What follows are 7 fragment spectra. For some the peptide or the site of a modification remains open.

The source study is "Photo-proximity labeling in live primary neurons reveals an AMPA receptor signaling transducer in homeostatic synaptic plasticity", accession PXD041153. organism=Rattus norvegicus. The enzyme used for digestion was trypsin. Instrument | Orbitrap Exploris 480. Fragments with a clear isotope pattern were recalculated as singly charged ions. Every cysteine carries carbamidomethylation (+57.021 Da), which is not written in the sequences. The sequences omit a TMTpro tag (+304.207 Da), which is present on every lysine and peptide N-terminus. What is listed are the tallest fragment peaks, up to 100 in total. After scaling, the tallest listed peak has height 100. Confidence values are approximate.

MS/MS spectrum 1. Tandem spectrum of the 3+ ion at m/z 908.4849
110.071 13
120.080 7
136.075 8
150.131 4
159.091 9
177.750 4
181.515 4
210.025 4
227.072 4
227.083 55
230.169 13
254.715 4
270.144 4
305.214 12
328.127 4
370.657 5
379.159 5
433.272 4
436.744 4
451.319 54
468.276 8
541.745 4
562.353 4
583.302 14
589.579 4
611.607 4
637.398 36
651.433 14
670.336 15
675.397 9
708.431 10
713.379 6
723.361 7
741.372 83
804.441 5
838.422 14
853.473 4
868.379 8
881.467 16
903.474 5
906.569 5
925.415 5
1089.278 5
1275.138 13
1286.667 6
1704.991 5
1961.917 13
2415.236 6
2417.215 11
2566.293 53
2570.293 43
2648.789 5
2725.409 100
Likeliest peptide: unknown

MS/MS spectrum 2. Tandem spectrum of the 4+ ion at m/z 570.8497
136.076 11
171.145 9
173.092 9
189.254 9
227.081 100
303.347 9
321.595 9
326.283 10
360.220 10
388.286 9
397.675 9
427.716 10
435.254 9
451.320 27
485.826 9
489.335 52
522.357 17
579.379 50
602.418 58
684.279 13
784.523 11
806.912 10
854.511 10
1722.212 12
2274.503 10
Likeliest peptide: no peptide assigned

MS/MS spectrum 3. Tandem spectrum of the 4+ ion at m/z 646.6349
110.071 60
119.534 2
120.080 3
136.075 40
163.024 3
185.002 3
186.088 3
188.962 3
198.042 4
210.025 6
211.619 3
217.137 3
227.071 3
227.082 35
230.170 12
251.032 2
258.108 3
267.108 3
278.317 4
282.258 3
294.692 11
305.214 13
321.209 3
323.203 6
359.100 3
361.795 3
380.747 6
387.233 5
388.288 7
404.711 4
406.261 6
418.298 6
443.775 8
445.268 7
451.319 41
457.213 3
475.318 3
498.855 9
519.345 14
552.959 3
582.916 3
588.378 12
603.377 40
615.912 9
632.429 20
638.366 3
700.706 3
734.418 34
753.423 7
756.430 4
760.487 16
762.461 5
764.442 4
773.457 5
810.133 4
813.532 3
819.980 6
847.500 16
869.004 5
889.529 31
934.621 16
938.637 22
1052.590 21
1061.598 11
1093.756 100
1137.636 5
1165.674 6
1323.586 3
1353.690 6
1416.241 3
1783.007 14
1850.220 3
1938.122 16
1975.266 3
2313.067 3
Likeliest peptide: LGQMIVDYEHPLKK, very high
PTMs: only the fixed ones
Elemental formula: C100[13C]21H198N22[15N]6O30S
Calculated mass: 2582.5076 Da
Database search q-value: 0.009
Ion assignments:
- 110.071: Imm-H
- 136.075: Imm-Y
- 186.088: int GQ
- 267.108: int EH
- 305.214: whole tag
- 418.298: b(1)
- 451.319: y(1)
- 475.318: b(2)
- 498.855: y(3)^2
- 603.377: b(3)
- 615.912: y(5)^2
- 734.418: b(4)
- 847.500: b(5)
- 869.004: y(9)^2
- 1061.598: b(7)
- 1093.756: y(4)
- 1353.690: b(9)

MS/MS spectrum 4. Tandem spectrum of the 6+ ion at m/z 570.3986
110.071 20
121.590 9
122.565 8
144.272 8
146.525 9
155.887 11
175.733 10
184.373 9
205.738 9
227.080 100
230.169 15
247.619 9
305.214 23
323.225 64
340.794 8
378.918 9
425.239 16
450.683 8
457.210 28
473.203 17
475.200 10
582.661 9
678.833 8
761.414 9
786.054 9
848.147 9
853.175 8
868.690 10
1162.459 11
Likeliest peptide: not identified

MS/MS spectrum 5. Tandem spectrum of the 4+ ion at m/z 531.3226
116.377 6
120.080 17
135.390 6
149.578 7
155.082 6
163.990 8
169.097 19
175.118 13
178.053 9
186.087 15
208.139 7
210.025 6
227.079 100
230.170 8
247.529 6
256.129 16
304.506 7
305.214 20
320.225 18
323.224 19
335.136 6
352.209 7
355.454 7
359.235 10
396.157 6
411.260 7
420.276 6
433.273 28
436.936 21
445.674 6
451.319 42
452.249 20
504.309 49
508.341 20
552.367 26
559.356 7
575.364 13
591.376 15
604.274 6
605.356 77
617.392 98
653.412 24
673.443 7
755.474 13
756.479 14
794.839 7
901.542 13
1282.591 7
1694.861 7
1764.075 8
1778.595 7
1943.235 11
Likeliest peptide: QALVGQPASLTVTTK, high
PTMs: only the fixed ones
Elemental formula: C82[13C]14H166N20[15N]4O28
Calculated mass: 2121.2654 Da
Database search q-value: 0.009
Ion assignments:
- 256.129: int PAS
- 305.214: whole tag
- 433.273: b(1)
- 451.319: y(1)
- 504.309: b(2)
- 552.367: y(2)
- 617.392: b(3)
- 653.412: y(3)
- 755.474: b(5)-18
- 901.542: b(6)

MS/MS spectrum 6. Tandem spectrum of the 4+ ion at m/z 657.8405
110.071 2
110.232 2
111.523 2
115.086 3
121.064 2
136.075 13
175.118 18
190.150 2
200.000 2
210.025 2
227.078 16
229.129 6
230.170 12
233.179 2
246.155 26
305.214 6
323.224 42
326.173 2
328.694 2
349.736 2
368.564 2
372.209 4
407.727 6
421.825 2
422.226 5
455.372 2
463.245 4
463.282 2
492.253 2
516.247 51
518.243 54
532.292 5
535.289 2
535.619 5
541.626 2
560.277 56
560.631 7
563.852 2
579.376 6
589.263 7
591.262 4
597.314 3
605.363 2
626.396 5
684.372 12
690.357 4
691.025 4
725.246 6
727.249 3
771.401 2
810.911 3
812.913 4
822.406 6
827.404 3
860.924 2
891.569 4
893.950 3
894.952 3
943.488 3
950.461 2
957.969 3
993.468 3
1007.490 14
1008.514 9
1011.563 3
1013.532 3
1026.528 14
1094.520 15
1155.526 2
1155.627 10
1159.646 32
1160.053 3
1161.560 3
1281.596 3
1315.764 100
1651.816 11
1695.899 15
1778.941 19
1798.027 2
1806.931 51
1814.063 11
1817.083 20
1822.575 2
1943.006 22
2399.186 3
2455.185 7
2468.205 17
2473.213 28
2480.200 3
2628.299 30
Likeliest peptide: no confident match

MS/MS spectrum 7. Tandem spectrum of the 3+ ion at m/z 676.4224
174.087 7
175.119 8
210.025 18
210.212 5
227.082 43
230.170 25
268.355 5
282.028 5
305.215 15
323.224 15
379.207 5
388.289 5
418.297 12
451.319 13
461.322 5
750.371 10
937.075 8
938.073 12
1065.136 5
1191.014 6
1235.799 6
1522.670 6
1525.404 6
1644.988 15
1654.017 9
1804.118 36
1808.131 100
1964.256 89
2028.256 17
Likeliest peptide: unknown